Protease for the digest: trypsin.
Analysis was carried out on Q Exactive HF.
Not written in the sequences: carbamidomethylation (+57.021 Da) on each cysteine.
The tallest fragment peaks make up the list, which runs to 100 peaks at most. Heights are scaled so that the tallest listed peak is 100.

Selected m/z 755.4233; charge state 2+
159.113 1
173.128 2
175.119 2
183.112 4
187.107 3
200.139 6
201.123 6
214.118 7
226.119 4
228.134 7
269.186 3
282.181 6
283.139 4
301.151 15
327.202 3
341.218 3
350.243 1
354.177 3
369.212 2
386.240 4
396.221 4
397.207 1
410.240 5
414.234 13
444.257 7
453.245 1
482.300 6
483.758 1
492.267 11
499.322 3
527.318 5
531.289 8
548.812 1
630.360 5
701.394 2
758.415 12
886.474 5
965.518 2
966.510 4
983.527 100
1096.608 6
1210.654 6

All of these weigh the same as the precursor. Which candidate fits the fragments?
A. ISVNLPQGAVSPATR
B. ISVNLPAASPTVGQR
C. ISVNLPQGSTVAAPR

Candidate A. Matched ions (b and y): 15 for A, 10 for B and 12 for C.

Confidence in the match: high, 99%
Annotation: 983.527 y10; 301.151 SVN internal; 414.234 b4; 758.415 y8; 492.267 y10^2; 531.289 y5; 214.118 VN internal; 444.257 y4; 228.134 NL internal; 1096.608 y11; 282.181 b3-H2O; 200.139 NL-CO internal; 201.123 b2; 1210.654 y12; 527.318 b5; 630.360 y6; 886.474 y9; 386.240 a4; 226.119 PQ internal; 283.139 PQG internal; 396.221 b4-H2O; 183.112 b2-H2O; 354.177 PQGA internal; 499.322 a5; 187.107 SV internal; 327.202 VNL internal; 965.518 y10-H2O; 175.119 y1; 701.394 y7; 173.128 a2; 453.245 NLPQ internal; 483.758 y10-NH3^2; 548.812 y11^2; 397.207 b4-NH3; 159.113 SV-CO internal